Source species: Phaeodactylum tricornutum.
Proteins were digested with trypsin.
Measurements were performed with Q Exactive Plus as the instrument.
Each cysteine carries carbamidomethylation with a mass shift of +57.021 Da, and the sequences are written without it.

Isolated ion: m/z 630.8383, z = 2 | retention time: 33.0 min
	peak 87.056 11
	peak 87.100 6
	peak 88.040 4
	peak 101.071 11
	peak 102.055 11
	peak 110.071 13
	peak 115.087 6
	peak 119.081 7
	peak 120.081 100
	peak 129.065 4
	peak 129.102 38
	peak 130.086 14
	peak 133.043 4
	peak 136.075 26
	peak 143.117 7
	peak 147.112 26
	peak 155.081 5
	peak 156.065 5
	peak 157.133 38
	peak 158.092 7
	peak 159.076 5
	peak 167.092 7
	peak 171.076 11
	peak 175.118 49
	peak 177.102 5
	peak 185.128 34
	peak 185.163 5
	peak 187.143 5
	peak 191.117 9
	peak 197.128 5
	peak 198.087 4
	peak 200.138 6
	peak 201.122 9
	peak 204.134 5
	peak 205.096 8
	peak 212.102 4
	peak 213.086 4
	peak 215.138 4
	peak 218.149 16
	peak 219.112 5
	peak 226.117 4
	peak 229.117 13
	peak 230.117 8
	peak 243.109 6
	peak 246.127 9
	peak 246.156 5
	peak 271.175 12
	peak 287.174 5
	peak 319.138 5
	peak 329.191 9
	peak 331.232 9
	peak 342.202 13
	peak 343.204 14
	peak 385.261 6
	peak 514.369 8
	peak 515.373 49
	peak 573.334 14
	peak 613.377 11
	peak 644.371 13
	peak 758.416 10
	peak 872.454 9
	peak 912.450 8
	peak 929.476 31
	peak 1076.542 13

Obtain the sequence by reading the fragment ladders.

Taking the precursor at m/z 630.8383 with its charge of 2+, we get a neutral mass of 1259.662 Da.

y ladder, starting at 19.018 for water plus a proton, read from the C-terminus:
y1 147.112: +128.094 = K
y2 218.149: +71.037 = A
y3 331.232: +113.083 = L/I
y5 573.334: +242.102 = possibly N + Q
y6 644.371: +71.037 = A
y7 758.416: +114.045 = N
y8 872.454: +114.038 = N
y9 929.476: +57.022 = G
y10 1076.542: +147.066 = F
Subtracting the last y ion from MH+: 184.13 = possibly A + L/I

From these steps alone: <184.13>FGNNA<242.102>LAK. I and L are not distinguished.

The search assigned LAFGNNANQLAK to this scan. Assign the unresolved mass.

- LA: calculated 184.121, observed 184.13
- NQ: calculated 242.102, observed 242.102
The peptide's calculated mass is 1259.662 Da.

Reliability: very strong
Peak identities: 87.06 (imm. N); 101.07 (imm. Q); 120.08 (imm. F); 129.10 (y1-H2O); 130.09 (y1-NH3); 147.11 (y1); 157.13 (a2); 177.10 (int(FG-CO)); 185.13 (b2); 191.12 (int(AF-CO)); 200.14 (y2-H2O); 201.12 (y2-NH3); 205.10 (int(FG)); 218.15 (y2); 219.11 (int(AF)); 243.11 (int(NQ)); 319.14 (int(FGN)); 331.23 (y3); 573.33 (y5); 644.37 (y6); 758.42 (y7); 872.45 (y8); 929.48 (y9); 1076.54 (y10)